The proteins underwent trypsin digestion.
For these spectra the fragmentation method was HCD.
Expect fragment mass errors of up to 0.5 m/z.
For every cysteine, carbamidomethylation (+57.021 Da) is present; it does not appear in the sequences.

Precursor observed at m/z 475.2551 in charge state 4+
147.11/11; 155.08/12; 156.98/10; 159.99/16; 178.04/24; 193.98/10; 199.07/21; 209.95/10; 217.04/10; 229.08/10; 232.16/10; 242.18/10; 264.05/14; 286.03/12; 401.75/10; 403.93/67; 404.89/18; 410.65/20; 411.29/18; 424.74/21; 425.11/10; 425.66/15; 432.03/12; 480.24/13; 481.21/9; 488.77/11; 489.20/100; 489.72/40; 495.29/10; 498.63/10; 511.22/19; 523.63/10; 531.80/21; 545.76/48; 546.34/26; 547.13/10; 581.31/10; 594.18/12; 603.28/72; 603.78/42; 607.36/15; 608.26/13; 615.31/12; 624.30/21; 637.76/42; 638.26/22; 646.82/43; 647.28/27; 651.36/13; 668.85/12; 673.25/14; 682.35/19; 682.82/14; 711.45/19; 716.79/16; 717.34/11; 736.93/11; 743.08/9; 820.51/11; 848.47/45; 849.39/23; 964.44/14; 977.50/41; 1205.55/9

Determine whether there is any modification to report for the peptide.
No, none to report.

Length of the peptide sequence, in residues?
A total of 17 residues.

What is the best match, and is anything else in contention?
LKIRISHELDSASSEVN
Estimated confidence: 99%

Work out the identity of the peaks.
| m/z | ion |
|---|---|
| 178.04 | b3(2+) |
| 232.16 | y2 |
| 242.18 | b2 |
| 424.74 | b7(2+) |
| 480.24 | b8-H2O(2+) |
| 489.20 | b8(2+) |
| 511.22 | b4 |
| 545.76 | b9(2+) |
| 603.28 | b10(2+) |
| 607.36 | b5-NH3 |
| 624.30 | b5 |
| 637.76 | y12(2+) |
| 646.82 | b11(2+) |
| 682.35 | b12(2+) |
| 711.45 | b6 |
| 716.79 | b13-H2O(2+) |
| 820.51 | a7 or y15-NH3(2+) |
| 848.47 | b7 |
| 849.39 | b7 iso1 |
| 977.50 | b8 |
| 1205.55 | b10 |

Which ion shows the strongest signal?
The identity of the m/z 489.20 peak is b8(2+): the first 8 residues (LKIRISHE), charge 2+.

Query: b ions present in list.
b2, b3, b4, b5, b6, b7, b8, b9, b10, b11 and b12.